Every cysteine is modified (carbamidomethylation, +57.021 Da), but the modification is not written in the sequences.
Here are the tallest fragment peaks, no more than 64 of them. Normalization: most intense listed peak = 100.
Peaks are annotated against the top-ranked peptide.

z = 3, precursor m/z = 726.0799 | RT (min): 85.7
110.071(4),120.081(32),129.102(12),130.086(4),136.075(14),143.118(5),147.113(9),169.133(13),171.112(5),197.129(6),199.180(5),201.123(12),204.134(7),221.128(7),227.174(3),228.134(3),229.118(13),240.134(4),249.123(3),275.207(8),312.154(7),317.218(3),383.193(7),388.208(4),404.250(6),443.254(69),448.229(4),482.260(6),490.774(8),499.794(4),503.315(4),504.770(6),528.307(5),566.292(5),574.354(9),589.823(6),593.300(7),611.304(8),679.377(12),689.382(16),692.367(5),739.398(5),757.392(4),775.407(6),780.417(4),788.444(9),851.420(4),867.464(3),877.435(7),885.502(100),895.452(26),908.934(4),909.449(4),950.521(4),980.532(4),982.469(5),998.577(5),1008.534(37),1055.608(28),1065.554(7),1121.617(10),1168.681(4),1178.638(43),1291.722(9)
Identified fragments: 147.113 [y1 +K] | 275.207 [y2 +K] | 404.250 [y3 +E] | 503.315 [y4 +V] | 574.354 [y5 +A] | 689.382 [y6 +D] | 788.444 [y7 +V] | 885.502 [y8 +P] | 443.254 [y8^2] | 998.577 [y9 +L] | 499.794 [y9^2] | 1055.608 [y10 +G] | 528.307 [y10^2] | 1168.681 [y11 +I] | 229.118 [b2 +VE] | 566.292 [b5 +ISH] | 679.377 [b6 +I] | 895.452 [b8 +SE] | 448.229 [b8^2] | 1008.534 [b9 +L] | 504.770 [b9^2] | 1121.617 [b10 +I] | 1178.638 [b11 +G] | 589.823 [b11^2] | 1291.722 [b12 +L] | 129.102 [y1-18] | 130.086 [y1-17] | 877.435 [b8-18] | 201.123 [a2] | 980.532 [a9] | 143.118 [int. IG-28] | 169.133 [int. PV-28] | 171.112 [int. IG] | 197.129 [int. PV] | 199.180 [int. LI-28] | 227.174 [int. LI] | 312.154 [int. PVD] | 383.193 [int. PVDA] | 482.260 [int. PVDAV] | 611.304 [int. PVDAVE] | 110.071 [immonium H]
Candidate: VEISHISELIGLPVDAVEKK
Confidence in the match: 0.99
Mods: none
Formula: C98H166N24O31
Share of listed intensity explained: 79%
Bond coverage: 15 of 19
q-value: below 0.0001

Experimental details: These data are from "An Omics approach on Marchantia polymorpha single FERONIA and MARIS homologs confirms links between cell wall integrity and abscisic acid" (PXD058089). The sample comes from Marchantia polymorpha. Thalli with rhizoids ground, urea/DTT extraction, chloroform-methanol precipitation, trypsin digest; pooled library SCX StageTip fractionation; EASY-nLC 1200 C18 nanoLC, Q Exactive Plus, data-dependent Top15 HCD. Sample conditions: run type: fraction series; material: thallus with rhizoids; pooled conditions: Tak-1, Tak-2, Mpfer-1, Mpmri-1; extract: strong cation exchange fractionation; fraction: SCX fraction 8. Proteins were cut into peptides with trypsin. MS/MS on Q Exactive Plus, fragmentation by HCD.